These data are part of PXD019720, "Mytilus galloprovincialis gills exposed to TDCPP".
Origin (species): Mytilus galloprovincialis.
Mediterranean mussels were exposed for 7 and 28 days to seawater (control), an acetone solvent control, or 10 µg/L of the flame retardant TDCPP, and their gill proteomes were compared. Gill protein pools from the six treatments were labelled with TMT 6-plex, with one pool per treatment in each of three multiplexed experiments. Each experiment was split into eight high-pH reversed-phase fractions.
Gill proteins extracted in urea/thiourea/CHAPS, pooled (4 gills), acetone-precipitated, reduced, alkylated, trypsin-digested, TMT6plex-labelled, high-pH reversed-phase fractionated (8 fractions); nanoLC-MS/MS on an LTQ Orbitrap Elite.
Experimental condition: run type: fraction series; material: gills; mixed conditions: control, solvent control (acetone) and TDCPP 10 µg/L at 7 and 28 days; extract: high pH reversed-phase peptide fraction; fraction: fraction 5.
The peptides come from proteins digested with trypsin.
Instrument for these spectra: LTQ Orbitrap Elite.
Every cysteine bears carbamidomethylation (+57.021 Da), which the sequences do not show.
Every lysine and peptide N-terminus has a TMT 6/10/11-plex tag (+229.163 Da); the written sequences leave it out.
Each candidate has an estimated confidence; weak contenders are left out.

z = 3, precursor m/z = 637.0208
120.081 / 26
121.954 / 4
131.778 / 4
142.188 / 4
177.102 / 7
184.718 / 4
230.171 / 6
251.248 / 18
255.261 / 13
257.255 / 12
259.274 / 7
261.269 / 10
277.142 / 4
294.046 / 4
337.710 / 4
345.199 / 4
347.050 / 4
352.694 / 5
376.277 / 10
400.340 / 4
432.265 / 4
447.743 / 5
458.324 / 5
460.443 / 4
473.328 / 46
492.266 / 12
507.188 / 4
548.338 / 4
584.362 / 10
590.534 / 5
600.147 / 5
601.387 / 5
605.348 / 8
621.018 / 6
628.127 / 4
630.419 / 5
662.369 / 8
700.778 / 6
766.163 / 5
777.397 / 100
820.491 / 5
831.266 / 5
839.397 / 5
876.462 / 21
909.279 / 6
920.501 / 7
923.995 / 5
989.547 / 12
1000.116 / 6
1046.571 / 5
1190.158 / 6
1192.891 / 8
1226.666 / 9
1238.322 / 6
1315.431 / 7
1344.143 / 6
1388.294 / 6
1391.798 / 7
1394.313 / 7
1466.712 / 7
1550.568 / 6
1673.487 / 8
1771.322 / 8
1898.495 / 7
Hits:
1. DFIGDVLGFDQPK: confident, 99%
Formula: C83[13C]8H139N17[15N]2O25
Calculated mass: 1908.0399 Da
Precursor error: +0.4 ppm
Species: Mytilus galloprovincialis
Neutral mass: 1908.041 Da
Fragment ions:
ion	m/z
immonium F	120.081
whole tag	230.171
b1	345.199
y1	376.277
y2	473.328
b2	492.266
y3-17	584.362
y3	601.387
b3	605.348
b4	662.369
b5	777.397
b6	876.462
y6	920.501
b7	989.547
b8	1046.571